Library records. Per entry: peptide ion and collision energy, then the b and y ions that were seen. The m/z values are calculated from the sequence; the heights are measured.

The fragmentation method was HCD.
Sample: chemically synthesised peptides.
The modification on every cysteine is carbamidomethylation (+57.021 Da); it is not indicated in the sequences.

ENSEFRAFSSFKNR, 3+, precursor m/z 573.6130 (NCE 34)
175.12 13 y1
209.13 2 y3++
244.09 8 b2
282.67 9 y4++
289.16 13 y2
326.18 11 y5++
331.12 2 b3
369.70 9 y6++
417.26 27 y3
443.23 3 y7++
478.75 2 y8++
556.80 12 y9++
564.33 20 y4
630.34 51 y10++
651.36 23 y5
694.86 21 y11++
738.39 100 y6
795.39 23 y13++
834.37 1 b7
885.46 5 y7
956.49 4 y8

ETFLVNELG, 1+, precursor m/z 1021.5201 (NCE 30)
231.10 11 b2
378.17 100 b3
432.21 8 y4
491.25 62 b4
590.32 12 b5
704.36 8 b6
833.40 16 b7

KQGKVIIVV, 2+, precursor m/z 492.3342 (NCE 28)
118.09 21 y1
217.15 86 y2
257.16 5 b2
314.18 5 b3
327.72 18 b6++
330.24 5 y3
384.26 60 b7++
433.79 85 b8++
442.28 10 b4
541.35 20 b5
654.43 62 b6
727.51 12 y7
767.51 100 b7
855.57 15 y8
866.58 25 b8

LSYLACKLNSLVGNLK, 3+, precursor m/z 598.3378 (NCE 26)
147.11 2 y1
201.12 23 b2
260.20 2 y2
364.19 14 b3
374.24 2 y3
431.26 16 y4
477.27 6 b4
530.33 21 y5
532.28 4 b9++
543.34 6 y10++
548.31 3 b5
575.80 3 b10++
623.35 30 y11++
643.41 9 y6
658.87 100 y12++
715.41 69 y13++
730.45 12 y7
796.95 78 y14++
836.43 5 b7
840.46 59 y15++
844.49 13 y8
949.52 2 b8
957.57 9 y9
1063.56 1 b9
1085.67 3 y10
1150.59 2 b10
1245.70 1 y11